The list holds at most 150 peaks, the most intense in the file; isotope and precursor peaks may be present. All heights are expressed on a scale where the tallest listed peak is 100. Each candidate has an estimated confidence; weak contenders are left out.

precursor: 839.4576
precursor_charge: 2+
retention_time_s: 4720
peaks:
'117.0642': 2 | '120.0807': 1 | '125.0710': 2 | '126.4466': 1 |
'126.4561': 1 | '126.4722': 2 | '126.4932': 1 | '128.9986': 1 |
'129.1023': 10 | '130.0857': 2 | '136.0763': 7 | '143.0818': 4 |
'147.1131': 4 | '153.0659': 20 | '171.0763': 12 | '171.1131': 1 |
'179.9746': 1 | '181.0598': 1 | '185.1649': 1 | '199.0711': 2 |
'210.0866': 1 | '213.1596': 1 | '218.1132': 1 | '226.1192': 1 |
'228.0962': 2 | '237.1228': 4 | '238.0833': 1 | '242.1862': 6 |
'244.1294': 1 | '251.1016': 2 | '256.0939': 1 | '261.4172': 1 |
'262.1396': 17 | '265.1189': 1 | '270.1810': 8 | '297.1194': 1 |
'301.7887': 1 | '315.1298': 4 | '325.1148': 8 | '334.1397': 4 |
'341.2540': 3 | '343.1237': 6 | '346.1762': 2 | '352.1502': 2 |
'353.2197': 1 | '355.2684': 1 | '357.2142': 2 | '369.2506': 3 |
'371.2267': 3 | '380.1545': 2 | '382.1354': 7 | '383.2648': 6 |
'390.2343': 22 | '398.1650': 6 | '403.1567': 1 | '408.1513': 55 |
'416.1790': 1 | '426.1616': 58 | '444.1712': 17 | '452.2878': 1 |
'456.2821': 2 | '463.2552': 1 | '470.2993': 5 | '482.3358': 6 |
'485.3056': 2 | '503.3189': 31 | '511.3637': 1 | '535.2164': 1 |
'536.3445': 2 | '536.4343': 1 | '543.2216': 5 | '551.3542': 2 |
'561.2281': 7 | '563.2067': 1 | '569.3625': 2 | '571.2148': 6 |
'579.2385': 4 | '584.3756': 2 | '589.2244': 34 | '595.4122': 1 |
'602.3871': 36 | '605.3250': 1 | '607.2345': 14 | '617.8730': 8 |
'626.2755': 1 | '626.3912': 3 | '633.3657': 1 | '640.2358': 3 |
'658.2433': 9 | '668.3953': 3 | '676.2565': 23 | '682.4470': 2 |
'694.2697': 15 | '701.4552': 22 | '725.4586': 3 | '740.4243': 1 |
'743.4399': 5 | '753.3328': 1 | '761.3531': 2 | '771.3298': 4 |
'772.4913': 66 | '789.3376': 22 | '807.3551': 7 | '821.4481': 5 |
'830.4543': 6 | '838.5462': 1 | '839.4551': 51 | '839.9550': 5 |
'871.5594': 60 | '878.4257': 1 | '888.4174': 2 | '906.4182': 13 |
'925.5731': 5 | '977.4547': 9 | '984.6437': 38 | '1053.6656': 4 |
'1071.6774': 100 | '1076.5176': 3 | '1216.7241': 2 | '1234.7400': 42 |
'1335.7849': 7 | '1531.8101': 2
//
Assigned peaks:
147.1131,y1
262.1396,y2
390.2343,y3
503.3189,y4
602.3871,y5
701.4552,y6
772.4913,y7
871.5594,y8
984.6437,y9
1071.6774,y10
536.3445,y10^2
1234.7400,y11
617.8730,y11^2
1335.7849,y12
668.3953,y12^2
740.4243,y14^2
199.0711,b2
256.0939,b3
343.1237,b4
444.1712,b5
607.2345,b6
694.2697,b7
807.3551,b8
906.4182,b9
977.4547,b10
1076.5176,b11
1531.8101,b15
129.1023,y1-H2O
130.0857,y1-NH3
244.1294,y2-H2O
485.3056,y4-H2O
584.3756,y5-H2O
1053.6656,y10-H2O
1216.7241,y11-H2O
181.0598,b2-H2O
238.0833,b3-H2O
325.1148,b4-H2O
426.1616,b5-H2O
589.2244,b6-H2O
676.2565,b7-H2O
789.3376,b8-H2O
888.4174,b9-H2O
171.0763,a2
228.0962,a3
315.1298,a4
416.1790,a5
579.2385,a6
878.4257,a9
830.4543,precursor-H2O^2
839.4551,precursor^2
171.1131,internal VA
185.1649,internal LV-CO
213.1596,internal LV
237.1228,internal TY-CO
242.1862,internal LK
251.1016,internal YS
265.1189,internal TY
270.1810,internal VAV
334.1397,internal STY-H2O
341.2540,internal VLK
352.1502,internal STY
357.2142,internal LKD
369.2506,internal VAVV
371.2267,internal SLVA
383.2648,internal LVAV
456.2821,internal VLKD
463.2552,internal YSLV
136.0763,immonium Y
839.9550,precursor^2 isotope
Possible identities:
1. (pyro)-QSGSTYSLVAVVLKDK 0.99
PTMs: cyclisation to pyroglutamate on the N-terminus; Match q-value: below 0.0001; Measured neutral mass: 1676.901 Da

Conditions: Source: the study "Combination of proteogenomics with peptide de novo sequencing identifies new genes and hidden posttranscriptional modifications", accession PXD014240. Sample from Sordaria macrospora. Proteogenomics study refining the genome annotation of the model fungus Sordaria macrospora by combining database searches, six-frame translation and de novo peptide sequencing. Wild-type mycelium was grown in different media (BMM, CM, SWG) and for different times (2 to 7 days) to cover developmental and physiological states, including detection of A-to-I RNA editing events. Recorded for this sample: strain: R19027 (wild type); genotype: wild type; genome: PRJNA391581; material: mycelium; time: 7 days; medium: BMM liquid medium; method: trypsin digestion, pH 8. Protease used: trypsin.